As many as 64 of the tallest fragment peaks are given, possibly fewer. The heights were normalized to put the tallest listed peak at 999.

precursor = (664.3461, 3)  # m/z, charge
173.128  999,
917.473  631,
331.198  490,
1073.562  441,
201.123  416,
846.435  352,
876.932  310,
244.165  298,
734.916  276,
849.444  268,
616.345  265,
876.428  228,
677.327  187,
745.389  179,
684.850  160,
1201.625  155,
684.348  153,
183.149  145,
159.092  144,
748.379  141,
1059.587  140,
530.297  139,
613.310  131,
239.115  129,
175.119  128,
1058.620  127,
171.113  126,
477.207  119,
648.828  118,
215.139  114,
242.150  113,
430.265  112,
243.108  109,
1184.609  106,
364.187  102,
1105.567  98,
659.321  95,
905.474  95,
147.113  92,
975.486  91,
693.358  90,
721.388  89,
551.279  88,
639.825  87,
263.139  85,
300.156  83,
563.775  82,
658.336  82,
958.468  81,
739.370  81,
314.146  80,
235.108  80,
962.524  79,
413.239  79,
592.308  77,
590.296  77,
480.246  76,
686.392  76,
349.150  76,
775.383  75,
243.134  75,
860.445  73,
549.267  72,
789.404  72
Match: TVYANQLQGVATEWVSPK
Confidence in the match: confident
Mods: none | Molecular formula: C90H139N23O28 | Monoisotopic mass: 1990.0160 Da | Precursor mass error: +0.2 ppm | Intensity explained: 60% | Bonds covered: 15 of 17 | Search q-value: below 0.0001 | From protein: Sarcosine oxidase subunit beta (Pden_0512, A1AZD0) | Location: 142-159 | Protein's organism: Paracoccus denitrificans | Measured neutral mass: 1990.016 Da | Order not fixed by the main ion series: T1-V2, A4-N5
Interpreted peaks: 147.113 = y(1), 159.092 = imm W, 171.113 = internal VA, 173.128 = a(2), 201.123 = b(2), 235.108 = internal YA, 242.150 = internal QL, 243.108 = internal NQ, 244.165 = y(2), 263.139 = internal VY, 314.146 = internal ANQ, 331.198 = y(3), 349.150 = internal YAN, 364.187 = b(3), 413.239 = y(4)-NH3, 430.265 = y(4), 477.207 = internal YANQ, 549.267 = b(5), 592.308 = y(11)-H2O++, 616.345 = y(5), 658.336 = p-H2O+++, 659.321 = b(6)-H2O, 677.327 = b(6), 745.389 = y(6), 846.435 = y(7), 917.473 = y(8), 958.468 = b(9)-NH3, 975.486 = b(9), 1073.562 = y(10), 1201.625 = y(11)

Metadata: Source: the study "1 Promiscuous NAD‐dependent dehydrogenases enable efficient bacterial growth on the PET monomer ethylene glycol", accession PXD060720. The sample analysed here came from Paracoccus denitrificans SD1. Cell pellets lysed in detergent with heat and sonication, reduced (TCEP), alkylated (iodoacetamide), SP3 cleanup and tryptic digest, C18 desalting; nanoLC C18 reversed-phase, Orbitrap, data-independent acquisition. Recorded for this sample: material: cells. The protease used was trypsin. Spectra were acquired by HCD fragmentation; the instrument was Orbitrap Exploris 480.